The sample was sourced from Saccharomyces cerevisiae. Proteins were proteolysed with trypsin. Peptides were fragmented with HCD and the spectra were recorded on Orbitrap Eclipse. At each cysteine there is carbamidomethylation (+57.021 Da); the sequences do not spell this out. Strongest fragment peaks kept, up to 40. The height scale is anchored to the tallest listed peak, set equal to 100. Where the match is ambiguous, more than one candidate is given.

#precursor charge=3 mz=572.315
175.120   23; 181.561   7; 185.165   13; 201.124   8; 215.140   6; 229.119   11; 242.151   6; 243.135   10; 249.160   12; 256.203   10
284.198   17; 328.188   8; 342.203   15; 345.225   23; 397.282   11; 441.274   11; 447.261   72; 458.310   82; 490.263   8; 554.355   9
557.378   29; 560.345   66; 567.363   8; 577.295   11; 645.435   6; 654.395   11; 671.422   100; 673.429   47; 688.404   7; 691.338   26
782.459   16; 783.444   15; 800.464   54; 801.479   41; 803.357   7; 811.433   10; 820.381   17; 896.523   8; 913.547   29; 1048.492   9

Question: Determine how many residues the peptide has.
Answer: 15 residues in total.

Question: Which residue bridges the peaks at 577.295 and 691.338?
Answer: The two peaks differ by 114.043; this matches asparagine (N), residue mass 114.043.

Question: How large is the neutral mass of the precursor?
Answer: (m/z − 1.00728) × 3 = 1713.923 Da.

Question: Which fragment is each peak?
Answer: 175.120 [y1], 490.263 [y4], 577.295 [y5], 691.338 [y6], 820.381 [y7], 1048.492 [y9], 328.188 [b3], 441.274 [b4], 554.355 [b5], 803.357 [y7-NH3], 185.165 [a2]

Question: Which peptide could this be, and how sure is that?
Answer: VIDLLLDIENSSLDR
Estimated probability: 99%
Other possibilities: none close

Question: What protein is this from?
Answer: Alanine/arginine aminopeptidase (AAP1, P37898), residues 276 to 290.

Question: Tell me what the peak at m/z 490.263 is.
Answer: That peak, m/z 490.263, is y4: the last 4 residues (SLDR), charge 1+.